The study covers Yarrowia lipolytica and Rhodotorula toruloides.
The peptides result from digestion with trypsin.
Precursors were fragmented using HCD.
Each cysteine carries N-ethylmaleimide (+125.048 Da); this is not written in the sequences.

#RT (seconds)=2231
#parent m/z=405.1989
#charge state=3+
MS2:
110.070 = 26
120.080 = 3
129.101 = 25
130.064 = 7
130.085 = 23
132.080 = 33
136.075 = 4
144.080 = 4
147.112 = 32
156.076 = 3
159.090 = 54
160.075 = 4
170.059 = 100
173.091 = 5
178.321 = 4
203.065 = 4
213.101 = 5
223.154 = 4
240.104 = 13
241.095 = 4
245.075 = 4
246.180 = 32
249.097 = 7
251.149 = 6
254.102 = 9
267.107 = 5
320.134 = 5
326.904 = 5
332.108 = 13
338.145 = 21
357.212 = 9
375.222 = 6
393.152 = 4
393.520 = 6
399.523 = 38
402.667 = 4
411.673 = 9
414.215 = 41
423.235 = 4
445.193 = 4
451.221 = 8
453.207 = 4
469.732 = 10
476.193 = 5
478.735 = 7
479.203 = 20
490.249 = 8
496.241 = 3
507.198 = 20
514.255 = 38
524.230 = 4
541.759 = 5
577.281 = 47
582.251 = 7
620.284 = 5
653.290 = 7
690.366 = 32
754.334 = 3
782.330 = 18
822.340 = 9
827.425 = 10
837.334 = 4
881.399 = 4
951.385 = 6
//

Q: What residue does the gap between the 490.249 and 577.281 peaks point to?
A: It works out to 87.032, which fits serine (S) (residue mass 87.032).

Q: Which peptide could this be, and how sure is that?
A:
#1 WAEHLSDEVK (almost certain, 99%)

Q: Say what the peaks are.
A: 110.07 immonium H; 129.10 y1-H2O; 130.09 y1-NH3; 147.11 y1; 159.09 immonium W; 203.07 int. SD; 223.15 int. HL-CO; 245.08 int. DE; 246.18 y2; 249.10 int. EH-H2O; 251.15 int. HL; 267.11 int. EH; 320.13 int. AEH-H2O; 332.11 int. SDE; 338.15 int. AEH; 357.21 y3-H2O; 375.22 y3; 399.52 p-NH3+++; 414.22 y7++; 445.19 int. LSDE; 453.21 int. HLSD; 469.73 y8-H2O++; 478.74 y8++; 490.25 y4; 514.26 y9++; 577.28 y5; 690.37 y6; 827.43 y7

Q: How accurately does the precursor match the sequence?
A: Calc. m/z 405.1998, error -2.2 ppm.

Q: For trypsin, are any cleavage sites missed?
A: There are none.